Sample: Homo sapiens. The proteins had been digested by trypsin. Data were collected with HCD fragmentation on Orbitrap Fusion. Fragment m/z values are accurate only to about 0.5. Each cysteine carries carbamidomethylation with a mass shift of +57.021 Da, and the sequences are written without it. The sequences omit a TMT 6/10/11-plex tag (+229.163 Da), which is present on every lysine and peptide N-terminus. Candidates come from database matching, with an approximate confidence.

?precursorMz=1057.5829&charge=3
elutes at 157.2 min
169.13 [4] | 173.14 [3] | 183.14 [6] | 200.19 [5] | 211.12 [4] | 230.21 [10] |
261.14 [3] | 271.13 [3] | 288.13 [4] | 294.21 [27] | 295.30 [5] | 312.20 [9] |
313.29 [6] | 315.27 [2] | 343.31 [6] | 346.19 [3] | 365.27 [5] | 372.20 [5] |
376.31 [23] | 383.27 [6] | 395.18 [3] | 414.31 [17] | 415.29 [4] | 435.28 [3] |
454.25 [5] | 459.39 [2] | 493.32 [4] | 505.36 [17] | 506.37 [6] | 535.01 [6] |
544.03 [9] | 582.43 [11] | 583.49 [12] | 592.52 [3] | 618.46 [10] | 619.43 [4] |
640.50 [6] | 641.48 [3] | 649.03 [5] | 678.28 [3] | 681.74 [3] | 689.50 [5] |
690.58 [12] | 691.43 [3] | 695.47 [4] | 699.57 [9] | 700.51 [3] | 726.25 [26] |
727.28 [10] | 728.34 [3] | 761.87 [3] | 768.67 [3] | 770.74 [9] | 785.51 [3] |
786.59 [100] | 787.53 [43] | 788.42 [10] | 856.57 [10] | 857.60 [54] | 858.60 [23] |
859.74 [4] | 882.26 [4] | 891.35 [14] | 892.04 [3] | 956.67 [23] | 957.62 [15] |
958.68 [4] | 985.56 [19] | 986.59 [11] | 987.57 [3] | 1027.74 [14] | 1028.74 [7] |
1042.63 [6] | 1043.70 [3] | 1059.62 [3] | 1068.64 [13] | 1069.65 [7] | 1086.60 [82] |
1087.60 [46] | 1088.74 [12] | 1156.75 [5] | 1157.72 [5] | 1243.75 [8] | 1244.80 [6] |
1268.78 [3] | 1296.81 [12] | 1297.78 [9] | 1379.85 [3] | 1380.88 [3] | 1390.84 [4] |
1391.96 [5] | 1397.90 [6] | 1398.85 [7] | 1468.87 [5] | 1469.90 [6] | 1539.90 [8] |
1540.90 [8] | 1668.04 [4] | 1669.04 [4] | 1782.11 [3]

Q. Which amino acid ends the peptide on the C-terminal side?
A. That is lysine (K).

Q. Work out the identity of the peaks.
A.
| m/z | ion |
|---|---|
| 376.31 | y1 +K |
| 505.36 | y2 +E |
| 618.46 | y3 +I |
| 689.50 | y4 +A |
| 786.59 | y5 +P |
| 857.60 | y6 +A |
| 956.67 | y7 +V |
| 1027.74 | y8 +A |
| 1156.75 | y9 +E |
| 1243.75 | y10 +S |
| 1390.84 | y11 +F |
| 343.31 | b1 +L |
| 414.31 | b2 +A |
| 640.50 | b4 +PE |
| 856.57 | b6 +SE |
| 985.56 | b7 +E |
| 1086.60 | b8 +T |
| 544.03 | b8(2+) |
| 1296.81 | b10 +PL |
| 1397.90 | b11 +T |
| 1468.87 | b12 +A |
| 1539.90 | b13 +A |
| 770.74 | b13(2+) |
| 1668.04 | b14 +Q |
| 891.35 | b15(2+) +L |
| 1068.64 | b8-H2O |
| 315.27 | a1 |
| 699.57 | b11(2+) or a5 |
| 415.29 | b2 isotope |
| 506.37 | y2 isotope |
| 619.43 | y3 isotope |
| 641.48 | b4 isotope |
| 787.53 | y5 isotope |
| 858.60 | y6 isotope |
| 957.62 | y7 isotope |
| 986.59 | b7 isotope |
| 1028.74 | y8 isotope |
| 1069.65 | b8-H2O isotope |
| 1087.60 | b8 isotope |
| 1244.80 | y10 isotope |
| 1297.78 | b10 isotope |
| 1469.90 | b12 isotope |
| 1540.90 | b13 isotope |
| 1669.04 | b14 isotope |

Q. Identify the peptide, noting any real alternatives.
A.
#1 LAPESEETPLTAAQLFSEAVAPAIEK, probability 99%

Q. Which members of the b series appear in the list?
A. b1, b2, b4, b6, b7, b8, b10, b11, b12, b13, b14 and b15.

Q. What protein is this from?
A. Large ribosomal subunit protein mL41 (MRPL41, Q8IXM3), residues 77 to 102.

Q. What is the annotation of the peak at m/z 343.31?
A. m/z 343.31 = b1; the first residue (L), charge 1+.